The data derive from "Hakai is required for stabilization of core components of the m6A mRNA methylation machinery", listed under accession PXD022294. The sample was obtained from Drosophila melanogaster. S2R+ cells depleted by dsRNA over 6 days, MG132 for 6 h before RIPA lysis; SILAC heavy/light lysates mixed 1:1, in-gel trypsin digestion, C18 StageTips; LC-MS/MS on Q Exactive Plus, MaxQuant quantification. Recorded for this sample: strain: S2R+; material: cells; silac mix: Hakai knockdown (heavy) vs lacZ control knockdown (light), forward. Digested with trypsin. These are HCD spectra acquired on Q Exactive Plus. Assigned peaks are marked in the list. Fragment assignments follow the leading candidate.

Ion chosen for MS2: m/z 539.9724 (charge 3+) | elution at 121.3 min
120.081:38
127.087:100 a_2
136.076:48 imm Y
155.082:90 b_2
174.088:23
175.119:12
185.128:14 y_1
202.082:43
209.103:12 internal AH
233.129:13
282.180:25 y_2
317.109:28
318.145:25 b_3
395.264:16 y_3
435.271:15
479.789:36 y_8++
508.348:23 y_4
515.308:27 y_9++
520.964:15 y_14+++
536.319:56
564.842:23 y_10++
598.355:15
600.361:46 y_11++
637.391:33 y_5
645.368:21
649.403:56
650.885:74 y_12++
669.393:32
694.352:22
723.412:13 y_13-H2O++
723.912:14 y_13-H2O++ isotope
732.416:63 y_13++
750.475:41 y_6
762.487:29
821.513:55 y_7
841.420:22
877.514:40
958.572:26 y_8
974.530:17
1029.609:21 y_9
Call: GPYTAVAHALEIIPR[Label:13C(6)15N(4)] 0.99
Modifications: a heavy SILAC label on R15 | Molecular formula: C68[13C]6H118N16[15N]4O20 | Calculated monoisotopic mass: 1616.8914 Da | Precursor error: +2.5 ppm | Bond coverage: 14 of 14 | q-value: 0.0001 | Protein: T-complex protein 1 subunit gamma (CCT3, P48605) | Position in protein: 431-445 | Protein's organism: Drosophila melanogaster | Measured neutral mass: 1616.895 Da